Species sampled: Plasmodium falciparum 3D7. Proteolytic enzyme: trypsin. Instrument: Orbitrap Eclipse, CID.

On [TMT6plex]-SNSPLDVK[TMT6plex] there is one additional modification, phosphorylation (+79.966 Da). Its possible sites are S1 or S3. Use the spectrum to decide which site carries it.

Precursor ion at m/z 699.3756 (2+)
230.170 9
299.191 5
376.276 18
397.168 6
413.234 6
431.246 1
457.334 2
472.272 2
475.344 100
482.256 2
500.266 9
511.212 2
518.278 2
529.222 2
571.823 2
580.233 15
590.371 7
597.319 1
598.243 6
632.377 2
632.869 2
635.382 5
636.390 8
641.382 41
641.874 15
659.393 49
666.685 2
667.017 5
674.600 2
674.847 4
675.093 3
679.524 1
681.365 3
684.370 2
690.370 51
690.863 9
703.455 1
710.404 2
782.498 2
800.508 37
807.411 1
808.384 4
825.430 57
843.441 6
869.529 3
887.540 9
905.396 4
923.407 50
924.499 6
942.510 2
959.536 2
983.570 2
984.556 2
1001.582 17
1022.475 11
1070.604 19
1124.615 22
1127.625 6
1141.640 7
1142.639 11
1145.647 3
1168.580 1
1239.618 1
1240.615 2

The modification sits at S1, so the peptide is [TMT6plex]-S[Phospho]NSPLDVK[TMT6plex]. ion(s): b1 at 397.168, y6 at 887.540 and y7 at 1001.582 | fits: S1 | does not fit: S3.

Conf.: near certain, 99%
Annotated peaks: 376.276: y1 | 475.344: y2 | 590.371: y3 | 703.455: y4 | 800.508: y5 | 887.540: y6 | 1001.582: y7 | 397.168: b1 | 511.212: b2 | 598.243: b3 | 808.384: b5 | 923.407: b6 | 1022.475: b7 | 457.334: y2-H2O | 782.498: y5-H2O | 869.529: y6-H2O | 983.570: y7-H2O | 984.556: y7-NH3 | 413.234: b2-H3PO4 | 500.266: b3-H3PO4 | 580.233: b3-H2O | 597.319: b4-H3PO4 | 710.404: b5-H3PO4 | 825.430: b6-H3PO4 | 905.396: b6-H2O | 924.499: b7-H3PO4 | 690.370: precursor-H2O++ | 690.863: precursor-NH3++ | 230.170: intact tag